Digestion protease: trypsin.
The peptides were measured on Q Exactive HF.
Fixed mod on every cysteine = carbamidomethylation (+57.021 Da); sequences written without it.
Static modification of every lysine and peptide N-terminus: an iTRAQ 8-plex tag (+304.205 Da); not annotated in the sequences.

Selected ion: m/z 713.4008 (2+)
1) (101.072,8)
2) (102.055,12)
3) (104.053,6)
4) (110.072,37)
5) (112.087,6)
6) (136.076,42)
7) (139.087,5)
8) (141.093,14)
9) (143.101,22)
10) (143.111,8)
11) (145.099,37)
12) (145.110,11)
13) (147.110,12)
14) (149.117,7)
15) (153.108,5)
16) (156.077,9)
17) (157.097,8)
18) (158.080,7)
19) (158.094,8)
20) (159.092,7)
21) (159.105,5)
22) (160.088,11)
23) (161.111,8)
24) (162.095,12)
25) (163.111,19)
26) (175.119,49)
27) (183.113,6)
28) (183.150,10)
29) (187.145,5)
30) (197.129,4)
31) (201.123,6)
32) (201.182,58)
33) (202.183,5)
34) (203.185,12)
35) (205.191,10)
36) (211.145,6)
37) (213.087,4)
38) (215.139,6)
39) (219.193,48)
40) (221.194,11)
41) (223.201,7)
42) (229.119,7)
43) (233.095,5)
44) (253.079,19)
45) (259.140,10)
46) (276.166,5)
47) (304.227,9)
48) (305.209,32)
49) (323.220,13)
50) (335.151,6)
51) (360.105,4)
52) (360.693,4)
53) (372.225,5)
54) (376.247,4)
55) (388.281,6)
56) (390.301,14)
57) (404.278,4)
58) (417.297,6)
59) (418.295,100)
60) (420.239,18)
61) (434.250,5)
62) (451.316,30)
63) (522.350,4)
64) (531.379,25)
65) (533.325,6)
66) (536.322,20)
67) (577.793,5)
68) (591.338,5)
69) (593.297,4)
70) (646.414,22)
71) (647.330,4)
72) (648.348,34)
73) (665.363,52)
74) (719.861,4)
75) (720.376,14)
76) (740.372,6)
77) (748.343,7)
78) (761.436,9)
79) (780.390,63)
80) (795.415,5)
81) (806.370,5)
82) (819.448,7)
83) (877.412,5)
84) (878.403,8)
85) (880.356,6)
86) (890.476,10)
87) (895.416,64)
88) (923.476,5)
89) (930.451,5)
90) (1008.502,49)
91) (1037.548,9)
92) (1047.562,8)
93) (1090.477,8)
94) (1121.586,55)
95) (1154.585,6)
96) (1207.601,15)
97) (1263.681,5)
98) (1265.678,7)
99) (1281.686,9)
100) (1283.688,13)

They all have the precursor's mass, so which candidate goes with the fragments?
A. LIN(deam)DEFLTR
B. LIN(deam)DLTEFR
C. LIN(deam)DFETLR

The answer is LIN(deam)DEFLTR, option A. A count of matched b and y ions gives 13 for A, 9 for B and 10 for C.

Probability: 99%
Matched peaks: 102.06 (immonium E); 112.09 (immonium R-NH3); 158.09 (y1-NH3); 175.12 (y1); 259.14 (y2-NH3); 276.17 (y2); 360.11 (int N(deam)DE); 372.23 (y3-NH3); 390.30 (a1); 418.30 (b1); 531.38 (b2); 536.32 (y4); 646.41 (b3); 665.36 (y5); 761.44 (b4); 780.39 (y6); 877.41 (y7-H2O); 890.48 (b5); 895.42 (y7); 1008.50 (y8); 1037.55 (b6)